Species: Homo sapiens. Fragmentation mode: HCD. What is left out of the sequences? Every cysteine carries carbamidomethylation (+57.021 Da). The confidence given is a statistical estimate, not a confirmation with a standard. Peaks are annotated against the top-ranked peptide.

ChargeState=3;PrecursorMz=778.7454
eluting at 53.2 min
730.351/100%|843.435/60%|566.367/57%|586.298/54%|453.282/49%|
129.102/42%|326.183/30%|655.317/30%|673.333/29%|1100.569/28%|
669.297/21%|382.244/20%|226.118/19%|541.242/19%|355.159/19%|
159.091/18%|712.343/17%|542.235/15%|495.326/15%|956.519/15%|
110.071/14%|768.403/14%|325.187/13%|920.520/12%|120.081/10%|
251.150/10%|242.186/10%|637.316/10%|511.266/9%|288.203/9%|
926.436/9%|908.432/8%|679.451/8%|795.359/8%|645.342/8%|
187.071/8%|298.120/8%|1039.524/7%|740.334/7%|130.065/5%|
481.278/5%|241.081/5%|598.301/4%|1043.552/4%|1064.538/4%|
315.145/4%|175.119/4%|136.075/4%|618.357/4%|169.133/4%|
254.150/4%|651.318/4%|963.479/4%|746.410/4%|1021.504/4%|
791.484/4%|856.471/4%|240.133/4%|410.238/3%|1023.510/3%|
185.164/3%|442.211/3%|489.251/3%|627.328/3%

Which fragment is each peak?
326.18 y3+ +HLG
489.25 y4+ +Y
586.30 y5+ +P
673.33 y6+ +S
730.35 y7+ +G
843.44 y8+ +L
956.52 y9+ +L
1043.55 y10+ +S
1100.57 y11+ +G
242.19 b2+ +LK
495.33 b5+ +GPV
566.37 b6+ +A
791.48 b8+ +PQ
920.52 b9+ +E
746.41 b14++
655.32 y6-H2O+
712.34 y7-H2O+
226.12 internal-PQ
251.15 internal-HL
254.15 internal-GPV
315.15 internal-WQ
325.19 internal-GPVA
355.16 internal-PQE
382.24 internal-KGPV
511.27 internal-PYHL
541.24 internal-PQEW
669.30 internal-PQEWQ
110.07 imm. H
136.08 imm. Y
159.09 imm. W

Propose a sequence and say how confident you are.
LKGPVAPQEWQGSLLGSPYHLG
Confidence: near certain

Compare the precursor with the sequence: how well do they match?
The theoretical value, m/z 778.7462, yields a relative error of -1.0 ppm.